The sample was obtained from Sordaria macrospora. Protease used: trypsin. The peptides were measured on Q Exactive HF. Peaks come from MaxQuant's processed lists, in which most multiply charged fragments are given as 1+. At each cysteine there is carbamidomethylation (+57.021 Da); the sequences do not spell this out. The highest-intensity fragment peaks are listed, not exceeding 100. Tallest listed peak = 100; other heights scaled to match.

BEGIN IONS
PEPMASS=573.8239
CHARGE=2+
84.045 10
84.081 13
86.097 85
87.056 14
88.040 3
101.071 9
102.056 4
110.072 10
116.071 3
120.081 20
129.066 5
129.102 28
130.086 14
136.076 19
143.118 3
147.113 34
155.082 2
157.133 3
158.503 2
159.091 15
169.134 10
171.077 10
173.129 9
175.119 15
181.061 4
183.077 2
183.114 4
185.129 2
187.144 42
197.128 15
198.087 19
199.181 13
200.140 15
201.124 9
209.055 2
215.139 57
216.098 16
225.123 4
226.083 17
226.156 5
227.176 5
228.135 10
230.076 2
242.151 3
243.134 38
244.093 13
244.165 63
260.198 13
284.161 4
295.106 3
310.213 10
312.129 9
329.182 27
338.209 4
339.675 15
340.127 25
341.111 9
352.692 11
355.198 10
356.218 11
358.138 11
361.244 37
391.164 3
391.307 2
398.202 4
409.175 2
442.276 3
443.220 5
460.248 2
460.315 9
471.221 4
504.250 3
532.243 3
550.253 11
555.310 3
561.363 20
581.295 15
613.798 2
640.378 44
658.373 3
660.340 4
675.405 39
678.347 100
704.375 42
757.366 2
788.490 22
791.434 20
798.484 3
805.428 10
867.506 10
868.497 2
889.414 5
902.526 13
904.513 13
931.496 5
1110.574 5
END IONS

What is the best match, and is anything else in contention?
#1 ELILPPSSYK, 99%

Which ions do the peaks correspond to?
84.045 is immonium E-18; 84.081 is immonium K-17; 86.097 is immonium L/I; 102.056 is a1; 129.102 is y1-18; 130.086 is y1-17; 136.076 is immonium Y; 147.113 is y1; 215.139 is a2; 225.123 is b2-18; 243.134 is b2; 338.209 is b3-18; 339.675 is y6^2; 356.218 is b3; 532.243 is internal PPSSY; 581.295 is y5; 660.340 is y6-18; 678.347 is y6; 791.434 is y7; 904.513 is y8